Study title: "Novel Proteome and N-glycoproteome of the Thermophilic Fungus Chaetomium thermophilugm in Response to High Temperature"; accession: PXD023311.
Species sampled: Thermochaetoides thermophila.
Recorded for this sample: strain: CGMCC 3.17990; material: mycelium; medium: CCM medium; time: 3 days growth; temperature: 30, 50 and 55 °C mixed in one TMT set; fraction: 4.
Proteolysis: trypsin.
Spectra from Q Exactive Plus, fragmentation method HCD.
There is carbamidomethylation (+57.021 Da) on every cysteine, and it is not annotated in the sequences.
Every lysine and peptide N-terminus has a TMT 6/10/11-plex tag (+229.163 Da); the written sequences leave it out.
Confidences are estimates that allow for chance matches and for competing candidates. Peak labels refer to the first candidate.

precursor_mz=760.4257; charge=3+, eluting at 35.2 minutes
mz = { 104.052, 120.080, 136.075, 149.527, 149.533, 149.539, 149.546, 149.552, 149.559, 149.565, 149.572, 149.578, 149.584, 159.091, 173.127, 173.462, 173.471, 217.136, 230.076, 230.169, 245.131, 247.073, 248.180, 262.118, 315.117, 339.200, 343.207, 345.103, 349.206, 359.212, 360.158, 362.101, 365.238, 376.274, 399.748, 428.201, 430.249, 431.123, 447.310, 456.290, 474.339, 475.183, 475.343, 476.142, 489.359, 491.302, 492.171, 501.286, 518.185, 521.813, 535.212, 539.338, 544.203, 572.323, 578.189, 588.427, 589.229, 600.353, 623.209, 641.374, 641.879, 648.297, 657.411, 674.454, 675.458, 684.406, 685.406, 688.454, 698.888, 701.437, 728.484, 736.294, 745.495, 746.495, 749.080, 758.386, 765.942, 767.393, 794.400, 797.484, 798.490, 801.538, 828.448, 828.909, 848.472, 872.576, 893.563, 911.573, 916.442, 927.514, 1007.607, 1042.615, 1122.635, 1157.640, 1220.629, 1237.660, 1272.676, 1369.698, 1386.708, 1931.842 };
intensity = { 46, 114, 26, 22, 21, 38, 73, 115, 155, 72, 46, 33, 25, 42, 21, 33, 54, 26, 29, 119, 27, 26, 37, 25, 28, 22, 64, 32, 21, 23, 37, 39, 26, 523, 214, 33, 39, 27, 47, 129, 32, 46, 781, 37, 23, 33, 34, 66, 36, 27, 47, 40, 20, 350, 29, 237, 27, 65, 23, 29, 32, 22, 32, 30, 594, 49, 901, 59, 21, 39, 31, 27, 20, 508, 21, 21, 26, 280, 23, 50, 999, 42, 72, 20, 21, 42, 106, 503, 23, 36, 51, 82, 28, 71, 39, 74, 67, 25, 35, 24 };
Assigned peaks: 104.052: imm(M); 120.080: imm(F); 217.136: internal LM-CO; 230.076: internal DN; 230.169: intact tag; 245.131: internal LM; 247.073: internal MD; 262.118: internal NF; 345.103: internal DDN; 359.212: b1; 360.158: internal LMD; 362.101: internal MDD; 365.238: y5-NH3(2+); 376.274: y1; 430.249: b2; 475.183: internal LMDD; 475.343: y2; 476.142: internal MDDN; 492.171: internal DDNF; 501.286: b3; 572.323: b4; 588.427: y3; 657.411: a5; 675.458: y4; 685.406: b5; 728.484: y5-H2O; 746.495: y5; 798.490: b6; 893.563: y6; 911.573: b7; 1007.607: y7; 1042.615: b8; 1122.635: y8; 1157.640: b9; 1220.629: y9-NH3; 1237.660: y9; 1272.676: b10; 1386.708: b11
Suggested sequence: EAAAIILMDDNFASIVK
How sure: very high, 99%
Mods: only the fixed ones; Matched intensity: 70%; Bonds covered: 16 of 16; Species: Chaetomium thermophilum; Precursor neutral mass: 2278.255 Da